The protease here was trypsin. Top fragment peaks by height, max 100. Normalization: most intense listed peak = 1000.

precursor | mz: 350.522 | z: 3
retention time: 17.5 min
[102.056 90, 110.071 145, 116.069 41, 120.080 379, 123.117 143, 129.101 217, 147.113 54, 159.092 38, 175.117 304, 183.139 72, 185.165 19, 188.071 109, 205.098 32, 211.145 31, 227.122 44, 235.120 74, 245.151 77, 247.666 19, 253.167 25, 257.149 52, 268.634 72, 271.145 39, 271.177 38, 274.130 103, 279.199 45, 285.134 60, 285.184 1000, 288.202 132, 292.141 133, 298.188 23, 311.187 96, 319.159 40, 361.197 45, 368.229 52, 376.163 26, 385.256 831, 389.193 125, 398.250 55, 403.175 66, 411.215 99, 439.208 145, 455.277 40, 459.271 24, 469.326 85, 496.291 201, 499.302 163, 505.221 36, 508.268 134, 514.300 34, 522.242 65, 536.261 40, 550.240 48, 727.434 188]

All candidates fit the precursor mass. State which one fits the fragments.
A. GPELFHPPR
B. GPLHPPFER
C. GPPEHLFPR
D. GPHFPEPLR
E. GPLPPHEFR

Which one? D, GPHFPEPLR. Per candidate, the matched b and y ions number 1 for A, 1 for B, 1 for C, 8 for D and 1 for E.

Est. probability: 99%
Peak identities: {"immonium E": 102.06, "immonium H": 110.07, "immonium F": 120.08, "y1+": 175.12, "PL internal": 211.15, "PH internal": 235.12, "b5++": 268.63, "y2-NH3+": 271.18, "b3-H2O+": 274.13, "HF internal": 285.13, "y2+": 288.20, "b3+": 292.14, "y3-NH3+": 368.23, "y3+": 385.26, "a4+": 411.22, "b4+": 439.21, "y4-H2O+": 496.29, "a5+": 508.27, "y4+": 514.30, "b5+": 536.26}